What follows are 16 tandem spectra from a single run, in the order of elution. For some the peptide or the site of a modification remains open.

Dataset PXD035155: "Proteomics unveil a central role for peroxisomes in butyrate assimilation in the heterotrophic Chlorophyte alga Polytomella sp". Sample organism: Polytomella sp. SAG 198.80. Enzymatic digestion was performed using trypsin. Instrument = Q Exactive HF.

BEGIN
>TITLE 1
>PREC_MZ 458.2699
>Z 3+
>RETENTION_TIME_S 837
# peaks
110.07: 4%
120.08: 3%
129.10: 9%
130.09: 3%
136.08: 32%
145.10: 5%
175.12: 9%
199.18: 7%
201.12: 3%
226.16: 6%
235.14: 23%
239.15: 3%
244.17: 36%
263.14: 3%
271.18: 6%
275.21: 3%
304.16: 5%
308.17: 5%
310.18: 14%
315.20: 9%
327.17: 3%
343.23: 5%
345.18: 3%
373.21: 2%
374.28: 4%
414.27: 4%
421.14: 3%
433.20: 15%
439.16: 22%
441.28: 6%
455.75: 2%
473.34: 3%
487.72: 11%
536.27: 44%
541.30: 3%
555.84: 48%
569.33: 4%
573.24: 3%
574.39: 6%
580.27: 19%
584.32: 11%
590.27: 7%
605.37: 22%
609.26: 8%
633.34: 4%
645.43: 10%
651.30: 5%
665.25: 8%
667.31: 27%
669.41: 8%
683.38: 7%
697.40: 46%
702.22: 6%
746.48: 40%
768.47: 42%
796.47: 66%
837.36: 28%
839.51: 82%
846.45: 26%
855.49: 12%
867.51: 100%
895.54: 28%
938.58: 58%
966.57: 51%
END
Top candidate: YVVRPSSGIVAPK (good)
Precursor mass error: +0.3 ppm
Share of listed intensity explained: 21%
Protein: MSP domain-containing protein (PPAR00522_LOCUS792, A0A7S0UMP2)
Residues: 49-61
Fragment assignments:
y11++	555.84
y2	244.17
imm Y	136.08
b8	846.45
a2	235.14
y12++	605.37
y9	855.49
y1-H2O	129.10
y3	315.20
y2-H2O	226.16
y4	414.27
b2	263.14
y1-NH3	130.09

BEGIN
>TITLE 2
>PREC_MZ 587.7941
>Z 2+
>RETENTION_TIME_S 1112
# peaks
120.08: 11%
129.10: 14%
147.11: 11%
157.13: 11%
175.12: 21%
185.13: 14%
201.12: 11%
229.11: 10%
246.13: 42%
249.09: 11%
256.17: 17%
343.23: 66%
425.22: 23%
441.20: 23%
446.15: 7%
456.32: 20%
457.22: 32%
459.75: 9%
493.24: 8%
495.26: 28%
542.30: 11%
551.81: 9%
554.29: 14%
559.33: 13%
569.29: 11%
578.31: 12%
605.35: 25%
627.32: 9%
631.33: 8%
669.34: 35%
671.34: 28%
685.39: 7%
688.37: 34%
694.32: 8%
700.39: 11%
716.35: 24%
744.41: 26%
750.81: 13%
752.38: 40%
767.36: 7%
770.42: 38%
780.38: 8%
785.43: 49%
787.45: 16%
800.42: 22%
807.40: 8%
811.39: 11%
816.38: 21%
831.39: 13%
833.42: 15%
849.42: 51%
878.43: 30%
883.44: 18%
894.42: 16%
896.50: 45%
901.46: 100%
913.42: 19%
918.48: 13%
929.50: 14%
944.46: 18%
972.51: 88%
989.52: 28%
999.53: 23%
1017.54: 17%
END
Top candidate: C[+57.0215]LTDNDLPVK (good)
Precursor mass error: +3.1 ppm
Share of listed intensity explained: 20%
Protein: Importin N-terminal domain-containing protein (PPAR00522_LOCUS12286, A0A7S0V0E3)
Residues: 524-533
Fragment assignments:
y8	901.46
y3	343.23
a2	246.13
y7	800.42
y4	456.32
y1-H2O	129.10
y1	147.11
internal TDND	446.15
y6	685.39

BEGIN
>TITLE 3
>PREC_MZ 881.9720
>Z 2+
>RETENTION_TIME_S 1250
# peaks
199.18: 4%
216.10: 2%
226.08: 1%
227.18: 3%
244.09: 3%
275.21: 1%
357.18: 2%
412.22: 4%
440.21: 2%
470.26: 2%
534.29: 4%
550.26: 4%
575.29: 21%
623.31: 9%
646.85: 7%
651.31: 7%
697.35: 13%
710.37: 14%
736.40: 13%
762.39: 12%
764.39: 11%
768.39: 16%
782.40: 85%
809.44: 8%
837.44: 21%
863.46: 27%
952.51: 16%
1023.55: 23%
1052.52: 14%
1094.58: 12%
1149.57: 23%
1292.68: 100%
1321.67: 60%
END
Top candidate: no reliable match

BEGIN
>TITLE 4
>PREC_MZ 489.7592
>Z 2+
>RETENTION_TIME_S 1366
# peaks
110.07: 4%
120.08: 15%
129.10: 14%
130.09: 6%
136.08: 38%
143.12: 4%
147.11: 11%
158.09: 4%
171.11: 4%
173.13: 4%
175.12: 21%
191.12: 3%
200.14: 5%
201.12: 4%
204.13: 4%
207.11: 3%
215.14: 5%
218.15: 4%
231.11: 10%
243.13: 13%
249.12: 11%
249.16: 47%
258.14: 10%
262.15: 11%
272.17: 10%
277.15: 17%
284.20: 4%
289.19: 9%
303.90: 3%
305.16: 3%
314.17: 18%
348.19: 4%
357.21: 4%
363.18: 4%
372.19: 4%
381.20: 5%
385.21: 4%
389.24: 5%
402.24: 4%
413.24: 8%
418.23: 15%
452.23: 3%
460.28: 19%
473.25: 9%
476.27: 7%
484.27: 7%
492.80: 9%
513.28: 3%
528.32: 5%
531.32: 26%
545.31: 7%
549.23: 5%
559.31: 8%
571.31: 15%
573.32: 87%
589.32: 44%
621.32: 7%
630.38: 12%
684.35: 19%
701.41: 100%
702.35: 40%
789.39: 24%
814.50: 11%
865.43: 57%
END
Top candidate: IYEPLGMR (firm)
Precursor mass error: +3.5 ppm
Share of listed intensity explained: 38%
Protein: TLC domain-containing protein (PPAR00522_LOCUS17060, A0A7S0YMV2)
Residues: 75-82
Fragment assignments:
y5	573.32
y7	865.43
a2	249.16
y6	702.35
imm Y	136.08
y1	175.12
y6-H2O	684.35
b2	277.15
y4	476.27
y3	363.18
y1-NH3	158.09
Looks chimeric with: YLAVIEAAK, charge 2, m/z 489.29; its peaks: y1 147.11, y2 218.15, y3 289.19, b3 348.19, y4 418.23, y5 531.32, y6 630.38, y8 814.50

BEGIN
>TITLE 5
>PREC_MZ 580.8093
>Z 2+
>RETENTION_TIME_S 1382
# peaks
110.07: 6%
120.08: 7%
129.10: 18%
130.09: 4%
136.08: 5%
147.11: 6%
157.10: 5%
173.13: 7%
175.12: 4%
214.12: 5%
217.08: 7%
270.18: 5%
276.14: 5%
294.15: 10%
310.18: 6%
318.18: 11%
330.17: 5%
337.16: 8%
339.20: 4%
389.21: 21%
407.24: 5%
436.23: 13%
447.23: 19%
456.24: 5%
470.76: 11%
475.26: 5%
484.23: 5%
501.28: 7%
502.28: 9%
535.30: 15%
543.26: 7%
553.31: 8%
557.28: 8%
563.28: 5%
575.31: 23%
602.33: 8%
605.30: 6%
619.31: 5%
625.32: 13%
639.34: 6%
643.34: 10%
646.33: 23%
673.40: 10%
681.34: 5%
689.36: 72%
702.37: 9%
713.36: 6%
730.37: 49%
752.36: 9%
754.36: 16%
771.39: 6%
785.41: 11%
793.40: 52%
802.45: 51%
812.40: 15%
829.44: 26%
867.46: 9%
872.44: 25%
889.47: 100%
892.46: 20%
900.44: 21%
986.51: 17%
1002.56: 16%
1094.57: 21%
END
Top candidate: GVHLAM[+15.9949]EFLK (fair)
Fragment assignments:
a2	129.10
y8-H2O	986.51
b7	754.36
b6	625.32
b3	294.15
y7	867.46
imm F	120.08
y1	147.11
imm H	110.07
b3-H2O	276.14
b2	157.10
b4	407.24
y1-NH3	130.09

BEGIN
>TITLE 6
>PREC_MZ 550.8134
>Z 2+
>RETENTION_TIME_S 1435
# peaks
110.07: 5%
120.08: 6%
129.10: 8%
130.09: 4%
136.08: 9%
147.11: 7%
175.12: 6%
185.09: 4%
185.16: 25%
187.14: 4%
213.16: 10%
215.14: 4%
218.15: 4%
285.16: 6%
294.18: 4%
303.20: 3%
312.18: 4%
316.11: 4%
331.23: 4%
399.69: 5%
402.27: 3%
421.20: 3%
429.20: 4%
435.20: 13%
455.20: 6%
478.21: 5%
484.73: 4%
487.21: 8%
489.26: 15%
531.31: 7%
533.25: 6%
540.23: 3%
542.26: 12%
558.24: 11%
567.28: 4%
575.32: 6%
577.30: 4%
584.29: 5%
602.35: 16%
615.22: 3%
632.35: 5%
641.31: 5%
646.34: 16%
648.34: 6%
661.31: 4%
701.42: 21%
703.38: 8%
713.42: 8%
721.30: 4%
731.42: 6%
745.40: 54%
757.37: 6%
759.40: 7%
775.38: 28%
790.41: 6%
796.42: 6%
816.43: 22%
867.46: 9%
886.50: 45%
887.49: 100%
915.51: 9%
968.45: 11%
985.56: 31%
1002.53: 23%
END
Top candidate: LVLEDEALAK (firm)
Precursor mass error: -0.2 ppm
Share of listed intensity explained: 17%
Protein: Inositol hexakisphosphate and diphosphoinositol-pentakisphosphate kinase (PPAR00522_LOCUS9861, A0A7S0UVY2)
Residues: 270-279
Fragment assignments:
y7	775.38
a2	185.16
y6	646.34
b2	213.16
y1-H2O	129.10
y5	531.31
y1	147.11
y7-H2O	757.37
y2	218.15
y1-NH3	130.09
y3	331.23
y4	402.27

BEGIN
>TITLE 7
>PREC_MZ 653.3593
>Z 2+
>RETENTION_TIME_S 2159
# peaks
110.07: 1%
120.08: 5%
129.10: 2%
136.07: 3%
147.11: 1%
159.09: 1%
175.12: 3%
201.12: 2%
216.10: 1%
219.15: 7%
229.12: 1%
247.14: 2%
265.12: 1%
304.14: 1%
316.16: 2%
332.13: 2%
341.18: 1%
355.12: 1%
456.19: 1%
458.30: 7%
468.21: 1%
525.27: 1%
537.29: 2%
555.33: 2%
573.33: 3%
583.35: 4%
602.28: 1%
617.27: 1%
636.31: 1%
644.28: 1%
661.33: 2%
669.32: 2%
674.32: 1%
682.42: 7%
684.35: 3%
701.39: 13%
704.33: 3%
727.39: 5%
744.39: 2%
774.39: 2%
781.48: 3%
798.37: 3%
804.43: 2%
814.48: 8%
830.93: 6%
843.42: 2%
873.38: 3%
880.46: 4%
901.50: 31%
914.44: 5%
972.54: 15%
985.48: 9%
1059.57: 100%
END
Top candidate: unidentified

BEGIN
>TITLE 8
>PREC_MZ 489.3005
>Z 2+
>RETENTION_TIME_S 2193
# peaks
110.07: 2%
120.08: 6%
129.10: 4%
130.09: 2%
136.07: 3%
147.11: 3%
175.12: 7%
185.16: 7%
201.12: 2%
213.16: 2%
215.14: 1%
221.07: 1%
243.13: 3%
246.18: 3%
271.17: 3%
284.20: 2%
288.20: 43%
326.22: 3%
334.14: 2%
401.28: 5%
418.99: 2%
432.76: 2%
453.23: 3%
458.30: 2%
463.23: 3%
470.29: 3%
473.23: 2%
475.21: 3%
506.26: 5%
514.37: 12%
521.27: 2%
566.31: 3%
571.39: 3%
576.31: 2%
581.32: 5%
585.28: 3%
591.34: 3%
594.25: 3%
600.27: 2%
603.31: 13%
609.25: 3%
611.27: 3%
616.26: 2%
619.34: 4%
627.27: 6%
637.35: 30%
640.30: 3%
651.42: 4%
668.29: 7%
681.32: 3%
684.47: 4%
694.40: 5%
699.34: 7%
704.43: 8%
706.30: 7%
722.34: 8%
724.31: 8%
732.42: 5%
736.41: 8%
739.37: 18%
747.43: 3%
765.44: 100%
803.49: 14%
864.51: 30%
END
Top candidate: LVALFSLSK (fair)
Fragment assignments:
y7	765.44
y8	864.51
a2	185.16
imm F	120.08
y5	581.32
y6	694.40
y1-H2O	129.10
y1	147.11
y7-H2O	747.43
b2	213.16
y1-NH3	130.09
b3	284.20
y8++	432.76

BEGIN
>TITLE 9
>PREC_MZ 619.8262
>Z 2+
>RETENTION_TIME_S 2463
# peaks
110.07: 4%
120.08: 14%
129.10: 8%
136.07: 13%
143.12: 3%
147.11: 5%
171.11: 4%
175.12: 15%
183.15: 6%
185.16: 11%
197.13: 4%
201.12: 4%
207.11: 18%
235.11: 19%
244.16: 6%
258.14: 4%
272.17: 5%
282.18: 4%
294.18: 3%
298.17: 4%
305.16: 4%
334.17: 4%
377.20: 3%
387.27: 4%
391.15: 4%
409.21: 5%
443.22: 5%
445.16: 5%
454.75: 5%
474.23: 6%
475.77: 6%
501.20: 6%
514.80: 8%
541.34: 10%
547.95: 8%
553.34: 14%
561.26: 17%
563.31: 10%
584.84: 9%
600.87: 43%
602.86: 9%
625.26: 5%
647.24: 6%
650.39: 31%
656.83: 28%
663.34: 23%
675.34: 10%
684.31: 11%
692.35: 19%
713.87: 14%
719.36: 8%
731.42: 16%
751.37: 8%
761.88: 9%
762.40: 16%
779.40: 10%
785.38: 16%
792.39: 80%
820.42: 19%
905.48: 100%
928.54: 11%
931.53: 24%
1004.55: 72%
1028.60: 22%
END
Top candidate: SFVIENNLFR (fair)
Fragment assignments:
y7	905.48
y6	792.39
y8	1004.55
b2	235.11
a2	207.11
y1	175.12
imm F	120.08
b3	334.17
y2-NH3	305.16

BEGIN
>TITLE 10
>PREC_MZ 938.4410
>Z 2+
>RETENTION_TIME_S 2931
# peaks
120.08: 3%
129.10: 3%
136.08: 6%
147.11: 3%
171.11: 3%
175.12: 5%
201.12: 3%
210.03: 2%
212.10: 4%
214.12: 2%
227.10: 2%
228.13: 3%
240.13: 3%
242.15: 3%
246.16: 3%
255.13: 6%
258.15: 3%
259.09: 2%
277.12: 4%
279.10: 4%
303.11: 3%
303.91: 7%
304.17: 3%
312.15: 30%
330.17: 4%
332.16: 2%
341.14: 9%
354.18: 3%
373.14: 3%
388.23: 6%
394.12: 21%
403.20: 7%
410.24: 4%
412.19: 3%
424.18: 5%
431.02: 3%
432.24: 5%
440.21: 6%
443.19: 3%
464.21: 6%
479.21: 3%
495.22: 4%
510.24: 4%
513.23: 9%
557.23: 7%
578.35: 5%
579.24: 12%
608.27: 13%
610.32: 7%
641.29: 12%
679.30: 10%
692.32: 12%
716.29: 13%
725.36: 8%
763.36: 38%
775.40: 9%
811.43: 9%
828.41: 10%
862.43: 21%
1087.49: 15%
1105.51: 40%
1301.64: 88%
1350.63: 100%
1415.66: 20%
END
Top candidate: no confident match

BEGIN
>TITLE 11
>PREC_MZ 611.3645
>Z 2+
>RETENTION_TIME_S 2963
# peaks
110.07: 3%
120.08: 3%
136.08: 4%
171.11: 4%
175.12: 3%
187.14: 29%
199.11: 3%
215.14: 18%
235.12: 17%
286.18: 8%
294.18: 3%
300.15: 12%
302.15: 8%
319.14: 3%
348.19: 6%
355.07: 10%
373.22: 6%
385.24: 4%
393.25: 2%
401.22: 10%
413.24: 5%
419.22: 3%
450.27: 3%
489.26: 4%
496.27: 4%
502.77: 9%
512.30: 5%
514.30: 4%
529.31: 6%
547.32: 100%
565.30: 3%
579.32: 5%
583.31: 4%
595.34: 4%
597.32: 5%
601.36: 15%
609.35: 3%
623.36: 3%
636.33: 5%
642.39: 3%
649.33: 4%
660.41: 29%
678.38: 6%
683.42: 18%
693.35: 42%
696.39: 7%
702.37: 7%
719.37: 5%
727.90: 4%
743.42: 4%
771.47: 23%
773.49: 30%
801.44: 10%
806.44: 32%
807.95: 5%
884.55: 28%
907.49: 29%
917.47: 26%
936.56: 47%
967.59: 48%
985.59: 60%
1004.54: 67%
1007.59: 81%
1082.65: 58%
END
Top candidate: none found

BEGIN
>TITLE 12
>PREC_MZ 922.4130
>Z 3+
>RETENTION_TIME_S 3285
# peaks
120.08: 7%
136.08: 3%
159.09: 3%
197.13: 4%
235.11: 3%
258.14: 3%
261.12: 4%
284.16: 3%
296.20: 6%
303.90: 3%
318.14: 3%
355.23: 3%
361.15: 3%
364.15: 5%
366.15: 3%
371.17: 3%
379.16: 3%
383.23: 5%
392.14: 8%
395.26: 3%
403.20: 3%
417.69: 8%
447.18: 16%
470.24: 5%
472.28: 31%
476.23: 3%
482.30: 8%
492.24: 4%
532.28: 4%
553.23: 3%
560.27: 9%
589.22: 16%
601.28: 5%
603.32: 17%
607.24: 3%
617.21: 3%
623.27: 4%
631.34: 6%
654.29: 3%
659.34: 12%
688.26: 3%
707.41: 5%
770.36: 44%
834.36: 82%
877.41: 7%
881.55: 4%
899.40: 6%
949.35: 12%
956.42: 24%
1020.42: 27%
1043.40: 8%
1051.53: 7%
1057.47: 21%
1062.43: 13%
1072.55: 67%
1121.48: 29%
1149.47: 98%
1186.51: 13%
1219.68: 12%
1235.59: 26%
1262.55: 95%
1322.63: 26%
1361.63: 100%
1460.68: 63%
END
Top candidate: no peptide assigned

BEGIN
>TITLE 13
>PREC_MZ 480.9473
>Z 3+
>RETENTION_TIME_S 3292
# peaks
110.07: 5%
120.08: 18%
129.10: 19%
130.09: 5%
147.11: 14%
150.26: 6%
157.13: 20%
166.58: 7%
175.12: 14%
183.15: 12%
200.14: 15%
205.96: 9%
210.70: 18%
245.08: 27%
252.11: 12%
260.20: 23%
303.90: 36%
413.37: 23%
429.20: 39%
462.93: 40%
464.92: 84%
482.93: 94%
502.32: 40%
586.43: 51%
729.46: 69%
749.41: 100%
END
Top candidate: AIDEIAVNLLELK (good)
Precursor mass error: -2.4 ppm
Share of listed intensity explained: 28%
Protein: Uncharacterized protein (PPAR00522_LOCUS13961, A0A7S0YJ41)
Residues: 111-123
Fragment assignments:
y6	729.46
y4	502.32
b4	429.20
y2	260.20
a2	157.13
y1-H2O	129.10
y1	147.11
y1-NH3	130.09

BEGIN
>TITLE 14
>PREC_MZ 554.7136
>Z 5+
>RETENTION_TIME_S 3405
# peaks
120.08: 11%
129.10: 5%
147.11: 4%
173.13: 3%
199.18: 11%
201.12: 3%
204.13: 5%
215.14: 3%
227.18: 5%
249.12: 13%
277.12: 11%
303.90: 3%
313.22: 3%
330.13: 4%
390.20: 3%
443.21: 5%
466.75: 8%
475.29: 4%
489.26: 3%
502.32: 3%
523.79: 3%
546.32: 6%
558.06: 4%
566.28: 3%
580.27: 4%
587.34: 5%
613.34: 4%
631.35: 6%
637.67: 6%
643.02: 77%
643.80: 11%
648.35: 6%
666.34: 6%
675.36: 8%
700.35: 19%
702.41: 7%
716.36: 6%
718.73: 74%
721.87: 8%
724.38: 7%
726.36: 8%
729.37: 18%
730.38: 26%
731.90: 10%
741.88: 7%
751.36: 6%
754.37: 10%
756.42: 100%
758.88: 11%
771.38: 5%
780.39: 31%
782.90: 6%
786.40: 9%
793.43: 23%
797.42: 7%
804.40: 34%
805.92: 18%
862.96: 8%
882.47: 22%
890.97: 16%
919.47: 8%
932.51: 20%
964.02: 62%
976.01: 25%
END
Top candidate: no reliable match

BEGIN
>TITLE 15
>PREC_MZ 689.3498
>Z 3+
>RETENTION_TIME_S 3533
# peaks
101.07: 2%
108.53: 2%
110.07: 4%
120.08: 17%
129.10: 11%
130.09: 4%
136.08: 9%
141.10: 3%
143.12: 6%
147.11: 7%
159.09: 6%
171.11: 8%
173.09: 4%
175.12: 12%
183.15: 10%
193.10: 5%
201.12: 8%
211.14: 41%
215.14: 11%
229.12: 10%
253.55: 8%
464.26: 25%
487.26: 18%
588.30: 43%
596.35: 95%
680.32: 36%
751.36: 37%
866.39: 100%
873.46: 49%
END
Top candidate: VAPLFETLTDLDASESVMK (good)
Precursor mass error: -0.7 ppm
Share of listed intensity explained: 58%
Protein: Phosphoenolpyruvate carboxylase (PPAR00522_LOCUS15599, A0A7S0V6Q7)
Residues: 58-76
Fragment assignments:
y8	866.39
internal PLFET	588.30
y7	751.36
y6	680.32
y4	464.26
internal PLFE	487.26
imm F	120.08
y1-H2O	129.10
internal TL	215.14
internal DL	229.12
b2	171.11
internal DL-CO	201.12
y1	147.11
a2	143.12
y1-NH3	130.09

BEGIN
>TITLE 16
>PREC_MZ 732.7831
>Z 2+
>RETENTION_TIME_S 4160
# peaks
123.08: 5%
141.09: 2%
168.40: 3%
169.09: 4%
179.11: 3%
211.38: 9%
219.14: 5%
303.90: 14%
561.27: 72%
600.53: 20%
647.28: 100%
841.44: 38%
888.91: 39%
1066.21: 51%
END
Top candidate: EEEEEEEAEGER (tentative)
Fragment assignments:
y5	561.27